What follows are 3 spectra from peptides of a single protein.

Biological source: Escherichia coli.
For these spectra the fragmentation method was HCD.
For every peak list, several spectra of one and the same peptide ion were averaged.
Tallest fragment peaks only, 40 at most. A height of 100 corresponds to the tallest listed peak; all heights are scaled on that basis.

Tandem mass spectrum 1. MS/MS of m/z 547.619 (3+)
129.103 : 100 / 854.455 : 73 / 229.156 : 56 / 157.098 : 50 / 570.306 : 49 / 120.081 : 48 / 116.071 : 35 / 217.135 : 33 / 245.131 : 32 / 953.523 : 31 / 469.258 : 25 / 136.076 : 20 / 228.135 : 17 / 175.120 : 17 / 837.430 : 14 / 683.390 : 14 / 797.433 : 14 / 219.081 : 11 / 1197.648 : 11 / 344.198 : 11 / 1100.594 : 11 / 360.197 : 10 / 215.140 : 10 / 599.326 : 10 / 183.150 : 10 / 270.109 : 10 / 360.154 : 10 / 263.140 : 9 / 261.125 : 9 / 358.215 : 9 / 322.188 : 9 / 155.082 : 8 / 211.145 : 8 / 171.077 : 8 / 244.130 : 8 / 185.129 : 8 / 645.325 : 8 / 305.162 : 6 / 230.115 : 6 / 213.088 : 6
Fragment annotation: 175.120 is y1 +R; 322.188 is y2 +F; 469.258 is y3 +F; 570.306 is y4 +T; 683.390 is y5 +L; 797.433 is y6 +N; 854.455 is y7 +G; 953.523 is y8 +V; 1100.594 is y9 +F; 1197.648 is y10 +P; 599.326 is y10 2+; 157.098 is b1 +[+43.0058]-I; 228.135 is b2 +A; 305.162 is y2-NH3; 837.430 is y7-NH3; 129.103 is a1; 213.088 is internal DP; 215.140 is internal LT; 217.135 is internal PF-CO; 245.131 is internal PF; 344.198 is internal PFV; 360.154 is internal DPF; 120.081 is immonium F
Interpretation: [+43.0058]-IATDPFVGNLTFFR (near certain, 99%)

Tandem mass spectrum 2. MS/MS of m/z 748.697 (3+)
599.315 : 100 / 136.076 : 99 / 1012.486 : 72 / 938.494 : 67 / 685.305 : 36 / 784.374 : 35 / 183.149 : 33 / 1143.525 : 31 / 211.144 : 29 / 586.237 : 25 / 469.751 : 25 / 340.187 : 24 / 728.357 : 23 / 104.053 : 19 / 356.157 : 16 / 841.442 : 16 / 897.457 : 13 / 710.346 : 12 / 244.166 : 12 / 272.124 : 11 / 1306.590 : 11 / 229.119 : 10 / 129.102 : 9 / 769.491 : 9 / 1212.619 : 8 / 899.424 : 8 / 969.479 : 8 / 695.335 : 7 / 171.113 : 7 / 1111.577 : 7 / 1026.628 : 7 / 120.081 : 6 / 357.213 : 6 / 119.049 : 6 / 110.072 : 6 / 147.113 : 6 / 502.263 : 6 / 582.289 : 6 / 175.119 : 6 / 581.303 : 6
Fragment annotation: 147.113 is y1 +K; 244.166 is y2 +P; 502.263 is y5 +GSN; 599.315 is y6 +P; 728.357 is y7 +E; 841.442 is y8 +L; 938.494 is y9 +P; 469.751 is y9 2+; 586.237 is b5; 685.305 is b6 +V; 784.374 is b7 +V; 897.457 is b8 +I; 1012.486 is b9 +D; 1143.525 is b10 +M; 1306.590 is b11 +Y; 129.102 is y1-H2O; 581.303 is y6-H2O; 582.289 is y6-NH3; 710.346 is y7-H2O; 183.149 is internal PL-CO; 211.144 is internal PL; 229.119 is internal ID; 340.187 is internal PLE; 356.157 is internal PGSN; 104.053 is immonium M; 110.072 is immonium H; 136.076 is immonium Y
Interpretation: [+43.0058]-GQYGHVVIDMYPLEPGSNPK (near certain, 99%)

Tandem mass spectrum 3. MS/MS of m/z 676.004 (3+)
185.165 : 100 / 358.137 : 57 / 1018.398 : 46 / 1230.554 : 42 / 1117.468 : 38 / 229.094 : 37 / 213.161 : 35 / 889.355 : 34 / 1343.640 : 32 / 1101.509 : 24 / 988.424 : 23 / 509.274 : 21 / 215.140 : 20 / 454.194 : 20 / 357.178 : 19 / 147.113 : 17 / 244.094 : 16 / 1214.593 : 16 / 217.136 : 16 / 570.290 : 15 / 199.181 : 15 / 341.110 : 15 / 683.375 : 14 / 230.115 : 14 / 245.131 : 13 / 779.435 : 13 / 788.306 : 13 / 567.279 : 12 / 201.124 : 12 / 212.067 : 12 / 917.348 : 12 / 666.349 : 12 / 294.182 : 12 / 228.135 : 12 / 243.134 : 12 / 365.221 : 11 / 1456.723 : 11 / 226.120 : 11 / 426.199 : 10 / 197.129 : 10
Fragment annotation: 147.113 is y1 +K; 294.182 is y2 +F; 365.221 is y3 +A; 509.274 is y5 +GS; 917.348 is y6 +C[+305.0682]; 1018.398 is y7 +T; 1117.468 is y8 +V; 1230.554 is y9 +L; 1343.640 is y10 +I; 1456.723 is y11 +I; 567.279 is y13 3+ +NE; 213.161 is b2 +VL; 570.290 is b5 +NNE; 683.375 is b6 +I; 666.349 is b6-NH3; 779.435 is b7-NH3; 185.165 is a2; 201.124 is internal VT; 215.140 is internal EI-CO; 228.135 is internal LN; 229.094 is internal NN; 243.134 is internal EI; 244.094 is internal NE; 357.178 is internal NEI; 358.137 is internal NNE
Interpretation: VLNNEIILVTC[+305.0682]GSAFK (near certain, 99%)

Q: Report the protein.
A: Elongation factor G (fusA, P0A6M8).

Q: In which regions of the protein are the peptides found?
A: VLNNEIILVTCGSAFK (256-271), IATDPFVGNLTFFR (324-337), GQYGHVVIDMYPLEPGSNPK (513-532).

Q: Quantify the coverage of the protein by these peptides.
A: Sequence coverage is 7% (50 of 704 residues).